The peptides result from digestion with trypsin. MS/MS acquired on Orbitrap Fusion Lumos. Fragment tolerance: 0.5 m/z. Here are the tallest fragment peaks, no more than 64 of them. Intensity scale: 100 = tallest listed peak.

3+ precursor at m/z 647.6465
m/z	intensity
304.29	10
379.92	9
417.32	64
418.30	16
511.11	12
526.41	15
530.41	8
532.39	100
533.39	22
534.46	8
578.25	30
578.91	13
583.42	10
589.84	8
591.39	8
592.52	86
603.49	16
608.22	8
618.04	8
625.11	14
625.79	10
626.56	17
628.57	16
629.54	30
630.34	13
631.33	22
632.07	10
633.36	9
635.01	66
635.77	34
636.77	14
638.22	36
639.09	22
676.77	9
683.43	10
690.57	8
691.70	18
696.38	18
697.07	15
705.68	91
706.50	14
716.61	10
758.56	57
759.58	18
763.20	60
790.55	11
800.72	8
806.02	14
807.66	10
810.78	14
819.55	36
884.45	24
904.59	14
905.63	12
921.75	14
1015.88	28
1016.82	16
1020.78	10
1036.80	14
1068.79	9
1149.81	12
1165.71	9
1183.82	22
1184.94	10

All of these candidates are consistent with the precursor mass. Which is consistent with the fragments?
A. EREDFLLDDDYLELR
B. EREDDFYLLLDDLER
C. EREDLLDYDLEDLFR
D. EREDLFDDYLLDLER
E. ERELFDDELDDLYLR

Option: D; peptide: EREDLFDDYLLDLER.

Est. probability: 99%
Annotation: y2 = 304.29, y6²⁺ = 379.92, y3 = 417.32, y3 isotope = 418.30, b8²⁺ = 511.11, b4 = 530.41, y4 = 532.39, y4 isotope = 533.39, b9²⁺ = 592.52, b11²⁺ = 705.68, y6 = 758.56, y6 isotope = 759.58, b12²⁺ = 763.20, b6 = 790.55, b13²⁺ = 819.55, y7 = 921.75, y8 = 1036.80